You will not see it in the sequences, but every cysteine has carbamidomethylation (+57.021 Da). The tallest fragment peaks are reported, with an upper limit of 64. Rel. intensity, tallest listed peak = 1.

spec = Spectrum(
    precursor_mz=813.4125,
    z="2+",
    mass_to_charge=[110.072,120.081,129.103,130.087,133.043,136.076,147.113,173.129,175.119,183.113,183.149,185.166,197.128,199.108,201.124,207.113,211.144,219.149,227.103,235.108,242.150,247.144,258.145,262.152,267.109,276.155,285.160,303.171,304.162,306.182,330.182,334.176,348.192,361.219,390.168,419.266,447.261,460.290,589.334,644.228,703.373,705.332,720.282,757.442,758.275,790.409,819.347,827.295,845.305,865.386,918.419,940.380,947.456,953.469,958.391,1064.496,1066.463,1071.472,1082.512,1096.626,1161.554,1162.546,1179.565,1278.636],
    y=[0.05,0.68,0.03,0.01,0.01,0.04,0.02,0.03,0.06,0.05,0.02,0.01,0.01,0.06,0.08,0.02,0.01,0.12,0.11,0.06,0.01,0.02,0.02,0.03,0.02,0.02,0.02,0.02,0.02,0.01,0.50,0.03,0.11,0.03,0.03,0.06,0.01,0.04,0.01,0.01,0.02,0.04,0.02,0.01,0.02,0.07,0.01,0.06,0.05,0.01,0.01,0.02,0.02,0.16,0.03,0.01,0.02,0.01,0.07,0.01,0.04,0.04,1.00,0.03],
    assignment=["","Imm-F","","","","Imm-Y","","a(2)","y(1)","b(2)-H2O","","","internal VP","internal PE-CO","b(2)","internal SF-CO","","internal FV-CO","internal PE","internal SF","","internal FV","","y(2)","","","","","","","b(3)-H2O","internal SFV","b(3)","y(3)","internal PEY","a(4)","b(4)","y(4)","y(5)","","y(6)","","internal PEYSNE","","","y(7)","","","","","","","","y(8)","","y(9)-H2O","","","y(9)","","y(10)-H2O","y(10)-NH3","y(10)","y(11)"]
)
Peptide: ISFVPEYSNEVVSR
Probability correct: 99%
Not ruled out: none found
Formula: C73H112N18O24 | Theoretical neutral mass: 1624.8097 Da | Share of listed intensity explained: 85% | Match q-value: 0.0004 | Measured neutral mass: 1624.810 Da | Residues whose order the peaks leave open: I1-S2

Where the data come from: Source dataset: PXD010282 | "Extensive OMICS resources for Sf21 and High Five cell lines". The study covers Spodoptera frugiperda and Trichoplusia ni. Experimental condition: strain: Sf21; material: cells; extract: tryptic peptides, high pH reversed-phase prefractionated; method: MaxQuant Andromeda peak list, HCD FTMS. Proteins were cut into peptides with trypsin. The software merged each recognised isotope cluster into one peak at charge 1.